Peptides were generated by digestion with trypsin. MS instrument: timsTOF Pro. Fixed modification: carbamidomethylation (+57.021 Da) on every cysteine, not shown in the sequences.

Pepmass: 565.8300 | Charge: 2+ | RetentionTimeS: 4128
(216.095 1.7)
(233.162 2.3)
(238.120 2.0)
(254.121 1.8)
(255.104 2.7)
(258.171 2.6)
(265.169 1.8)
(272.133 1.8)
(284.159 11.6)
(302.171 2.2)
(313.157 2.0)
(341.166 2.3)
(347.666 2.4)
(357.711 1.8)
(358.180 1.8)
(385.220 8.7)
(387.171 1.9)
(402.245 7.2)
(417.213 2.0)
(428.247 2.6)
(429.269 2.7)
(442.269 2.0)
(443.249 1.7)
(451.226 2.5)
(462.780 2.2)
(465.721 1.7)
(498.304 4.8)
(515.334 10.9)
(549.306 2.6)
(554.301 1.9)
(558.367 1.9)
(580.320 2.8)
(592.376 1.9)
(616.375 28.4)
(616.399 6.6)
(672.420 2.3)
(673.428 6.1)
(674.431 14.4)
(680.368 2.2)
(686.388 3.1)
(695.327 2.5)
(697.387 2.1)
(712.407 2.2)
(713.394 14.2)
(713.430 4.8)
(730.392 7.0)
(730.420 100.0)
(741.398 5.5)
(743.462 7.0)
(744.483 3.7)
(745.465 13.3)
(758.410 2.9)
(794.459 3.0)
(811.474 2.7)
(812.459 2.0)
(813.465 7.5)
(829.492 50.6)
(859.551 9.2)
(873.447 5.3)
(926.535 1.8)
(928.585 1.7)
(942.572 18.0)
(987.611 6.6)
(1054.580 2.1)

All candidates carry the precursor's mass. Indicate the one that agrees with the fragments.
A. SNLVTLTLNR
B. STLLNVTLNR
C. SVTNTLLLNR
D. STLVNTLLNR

D, peptide STLVNTLLNR.

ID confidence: near certain
Annotated peaks:
y3	402.245
y4	515.334
y5	616.375
y6	730.420
y7	829.492
y8	942.572
b3	302.171
y2-17	272.133
y3-17	385.220
y4-17	498.304
y6-18	712.407
y6-17	713.394
y7-18	811.474
y7-17	812.459
y8-18^2	462.780
b3-18	284.159
internal TLVN	428.247
internal NTLL	442.269